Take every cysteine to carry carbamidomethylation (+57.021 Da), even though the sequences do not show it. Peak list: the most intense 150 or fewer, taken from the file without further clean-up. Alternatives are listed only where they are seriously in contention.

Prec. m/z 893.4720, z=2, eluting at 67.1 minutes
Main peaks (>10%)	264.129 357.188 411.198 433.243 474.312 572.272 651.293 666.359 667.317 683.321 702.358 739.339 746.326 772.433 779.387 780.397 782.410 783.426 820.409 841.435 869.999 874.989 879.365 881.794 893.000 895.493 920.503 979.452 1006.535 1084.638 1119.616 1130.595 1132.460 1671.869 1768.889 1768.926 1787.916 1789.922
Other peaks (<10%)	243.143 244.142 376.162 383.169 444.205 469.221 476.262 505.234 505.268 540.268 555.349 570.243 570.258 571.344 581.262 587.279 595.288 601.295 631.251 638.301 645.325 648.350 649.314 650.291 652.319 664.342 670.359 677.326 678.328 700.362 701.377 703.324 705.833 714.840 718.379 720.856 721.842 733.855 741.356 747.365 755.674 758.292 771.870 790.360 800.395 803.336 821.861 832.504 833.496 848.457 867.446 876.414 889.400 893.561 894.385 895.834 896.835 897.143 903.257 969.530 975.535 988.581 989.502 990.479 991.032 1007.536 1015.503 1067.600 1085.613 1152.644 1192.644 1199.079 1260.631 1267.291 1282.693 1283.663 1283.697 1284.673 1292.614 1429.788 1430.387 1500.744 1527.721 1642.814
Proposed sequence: NKNFYISFNANNVLK
ID confidence: uncertain, 50%
Alternative assignments: NKNFYLSFNANNVLK (uncertain, 50%)
What each peak is (top candidate): 243.14 is b2 | 357.19 is b3 | 649.31 is b5-H2O | 650.29 is b5-NH3 | 667.32 is b5 | 705.83 is b12-NH3 2+ | 772.43 is y7 | 820.41 is b14 2+ | 867.45 is b7 | 989.50 is y9-NH3 | 1006.54 is y9 | 1007.54 is y9 isotope | 1119.62 is y10 | 1282.69 is y11 | 1283.70 is y11 isotope | 1671.87 is y14

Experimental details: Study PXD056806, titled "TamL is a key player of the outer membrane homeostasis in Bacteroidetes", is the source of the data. The sample is from Flavobacterium johnsoniae. The sample: medium: CYE medium. Digestion protease: trypsin. Run on timsTOF Pro.